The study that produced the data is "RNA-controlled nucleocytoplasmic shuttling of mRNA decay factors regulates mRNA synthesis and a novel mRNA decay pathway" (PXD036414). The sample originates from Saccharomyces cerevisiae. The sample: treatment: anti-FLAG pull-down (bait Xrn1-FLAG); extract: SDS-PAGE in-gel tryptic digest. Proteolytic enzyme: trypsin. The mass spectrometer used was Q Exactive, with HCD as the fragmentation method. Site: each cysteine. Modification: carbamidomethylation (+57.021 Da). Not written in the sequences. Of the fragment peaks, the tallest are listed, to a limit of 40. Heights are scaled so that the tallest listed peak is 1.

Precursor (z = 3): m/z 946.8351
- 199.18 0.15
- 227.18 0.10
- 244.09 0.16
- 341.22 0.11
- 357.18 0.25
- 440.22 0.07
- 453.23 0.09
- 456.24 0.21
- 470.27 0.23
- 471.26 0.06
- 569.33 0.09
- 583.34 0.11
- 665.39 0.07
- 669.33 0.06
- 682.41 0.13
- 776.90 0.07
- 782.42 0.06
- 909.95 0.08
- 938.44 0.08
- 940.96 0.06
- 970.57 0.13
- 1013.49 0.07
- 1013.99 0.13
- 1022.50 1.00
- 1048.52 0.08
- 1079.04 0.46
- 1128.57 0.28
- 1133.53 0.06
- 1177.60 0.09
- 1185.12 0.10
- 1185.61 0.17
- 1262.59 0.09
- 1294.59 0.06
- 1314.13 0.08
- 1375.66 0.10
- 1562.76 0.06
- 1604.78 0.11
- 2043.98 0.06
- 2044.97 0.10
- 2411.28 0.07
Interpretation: LINELVIPENVTQLEEDETEKNLR (0.90)
Modifications: none
Formula: C122H204N32O45
Share of listed intensity explained: 78%
Backbone bonds with an ion: 9 of 23
Species: Saccharomyces cerevisiae
Observed mass: 2837.483 Da
Assigned peaks: {"y17^2+": 1022.50, "y18^2+": 1079.04, "y19^2+": 1128.57, "internal INE": 357.18, "b4": 470.27, "internal NELV": 456.24, "y20^2+ 13C": 1185.61, "internal NE": 244.09, "a2": 199.18, "b6": 682.41, "y17-NH3^2+": 1013.99, "b5": 583.34, "b3": 341.22, "y13": 1604.78, "y20^2+": 1185.12, "b2": 227.18, "y17 13C": 2044.97, "y11": 1375.66, "y10": 1262.59, "b4-NH3": 453.23, "internal PENV": 440.22, "y17-H2O^2+": 1013.49, "b6-NH3": 665.39, "y17": 2043.98}